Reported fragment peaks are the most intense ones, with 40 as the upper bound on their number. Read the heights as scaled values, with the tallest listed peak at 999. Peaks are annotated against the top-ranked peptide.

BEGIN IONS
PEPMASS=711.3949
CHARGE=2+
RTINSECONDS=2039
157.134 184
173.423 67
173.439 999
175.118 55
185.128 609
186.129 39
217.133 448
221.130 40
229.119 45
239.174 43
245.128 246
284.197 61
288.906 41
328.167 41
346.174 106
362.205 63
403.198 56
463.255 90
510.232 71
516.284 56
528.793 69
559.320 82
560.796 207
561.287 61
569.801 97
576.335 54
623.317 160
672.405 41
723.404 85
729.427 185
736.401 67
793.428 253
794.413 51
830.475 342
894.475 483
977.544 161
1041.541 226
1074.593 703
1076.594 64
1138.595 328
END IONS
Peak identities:
* 157.13 = a2
* 175.12 = y1
* 185.13 = b2
* 217.13 = int PF-CO
* 245.13 = int PF
* 284.20 = b3
* 346.17 = y3-NH3
* 403.20 = int PFTG
* 510.23 = y4
* 516.28 = int PFTGI
* 559.32 = y5-CH4SO
* 560.80 = y10-H2O++
* 561.29 = y10-NH3++
* 569.80 = y10++
* 623.32 = y5
* 672.41 = y6-CH4SO
* 729.43 = y7-CH4SO
* 736.40 = y6
* 793.43 = y7
* 830.48 = y8-CH4SO
* 894.48 = y8
* 977.54 = y9-CH4SO
* 1041.54 = y9
* 1074.59 = y10-CH4SO
* 1138.60 = y10
Assignment: LAVPFTGIIM[+15.9949]STR
Confidence: near certain, 99%
Also possible: none
Calculated mass: 1420.7748 Da; Precursor error: +0.3 ppm; Bond coverage: 9 of 12; Protein match: Thiamine biosynthesis protein ThiH (thiH, Q185U4); Species: Clostridioides difficile

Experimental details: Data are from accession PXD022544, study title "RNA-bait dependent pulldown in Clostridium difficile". Organism: Clostridioides difficile 630. Recorded for this sample: strain: 630; material: cell lysate; extract: RNA-bait pull-down eluate (streptavidin beads). Protease: trypsin. Acquisition: HCD on Orbitrap Fusion.